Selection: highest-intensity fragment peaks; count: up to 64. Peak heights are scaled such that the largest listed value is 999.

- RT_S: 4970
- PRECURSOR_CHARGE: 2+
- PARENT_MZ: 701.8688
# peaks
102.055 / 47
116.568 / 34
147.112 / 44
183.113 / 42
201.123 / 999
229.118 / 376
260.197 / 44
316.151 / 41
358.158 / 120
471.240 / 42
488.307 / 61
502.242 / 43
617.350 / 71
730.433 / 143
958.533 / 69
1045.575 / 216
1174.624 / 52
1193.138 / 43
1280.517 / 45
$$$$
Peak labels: y1 147.112, y2 260.197, y4 488.307, y5 617.350, y6 730.433, y8 958.533, y9 1045.575, y10 1174.624, b2 229.118, b3 358.158, a2 201.123, int. SDL 316.151, immonium E 102.055
Assignment: DLESDLLEDIIK 0.99
Chemical formula: C61H103N13O24 | Calculated mass: 1401.7239 Da | Mass error: -0.6 ppm | Bonds covered: 8 of 11 | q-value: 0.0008 | From protein: N-terminal acetyltransferase A complex catalytic subunit ARD1 (ARD1, P07347) | Location: 219-230 | Protein's organism: Saccharomyces cerevisiae | Specificity: one end was not made by the enzyme

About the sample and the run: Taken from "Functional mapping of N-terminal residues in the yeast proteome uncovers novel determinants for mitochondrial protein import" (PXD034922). The sample is from Saccharomyces cerevisiae. Experimental condition: strain: BY4741; material: cells; genotype: ARD1-protein A tagged; treatment: bait Ard1p (NatA); extract: IgG affinity purification of translating ribosomes (sel-TRAP). Proteolysis: trypsin. Tandem mass spectra were obtained on Q Exactive by means of HCD fragmentation.